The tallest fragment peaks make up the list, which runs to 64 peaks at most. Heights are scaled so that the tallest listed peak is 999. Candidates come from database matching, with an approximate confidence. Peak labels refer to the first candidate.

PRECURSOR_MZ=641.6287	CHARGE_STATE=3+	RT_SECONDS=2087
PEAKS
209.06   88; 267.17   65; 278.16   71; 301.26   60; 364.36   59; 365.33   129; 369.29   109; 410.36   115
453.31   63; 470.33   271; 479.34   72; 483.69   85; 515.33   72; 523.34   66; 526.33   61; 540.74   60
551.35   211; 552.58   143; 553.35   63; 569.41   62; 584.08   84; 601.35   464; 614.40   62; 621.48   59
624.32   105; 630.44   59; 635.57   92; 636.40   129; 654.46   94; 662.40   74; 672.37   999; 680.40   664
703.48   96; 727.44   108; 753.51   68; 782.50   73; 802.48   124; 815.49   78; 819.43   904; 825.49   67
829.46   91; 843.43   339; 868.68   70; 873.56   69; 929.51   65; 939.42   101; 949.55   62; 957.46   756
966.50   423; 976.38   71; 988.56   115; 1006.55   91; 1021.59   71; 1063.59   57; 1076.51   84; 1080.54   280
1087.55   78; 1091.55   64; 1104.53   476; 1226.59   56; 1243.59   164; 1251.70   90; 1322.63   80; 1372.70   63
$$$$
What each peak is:
b(2): 209.06
y(5)(2+): 301.26
b(4): 365.33
y(3): 369.29
y(7)(2+): 410.36
y(4)-NH3: 453.31
y(4): 470.33
b(8)(2+): 479.34
y(8)(2+): 483.69
a(5): 523.34
y(9)(2+): 540.74
b(5): 551.35
y(5): 601.35
y(6): 672.37
b(6): 680.40
b(12)(2+): 727.44
y(7)-NH3: 802.48
a(7): 815.49
y(7): 819.43
b(7)-H2O: 825.49
y(13)(2+): 829.46
b(7): 843.43
b(8)-H2O: 939.42
y(8)-NH3: 949.55
b(8): 957.46
y(8): 966.50
y(9)-NH3: 1063.59
y(9): 1080.54
b(9)-NH3: 1087.55
b(9): 1104.53
y(10)-NH3: 1226.59
y(10): 1243.59
b(10): 1251.70
b(11): 1322.63
y(11): 1372.70
Candidate: HAGVWEYNFFAMTHGR (99%)
Error: -2.1 ppm | Precursor neutral mass: 1921.864 Da | Residues whose order the peaks leave open: H1-A2, H14-R16

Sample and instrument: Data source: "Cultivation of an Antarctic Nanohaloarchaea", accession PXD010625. Conditions of this sample: run type: fraction series; organism: Candidatus Nanohaloarchaeum antarcticus with Halorubrum lacusprofundi (enrichment co-culture); material: cells (whole cell protein extract); extract: SDS-PAGE gel slice, in-gel trypsin digest; fraction: gel slice below 52 kDa. Peptides were generated by digestion with trypsin. Data acquired on Orbitrap Fusion Lumos. Expect fragment mass errors of up to 0.5 m/z.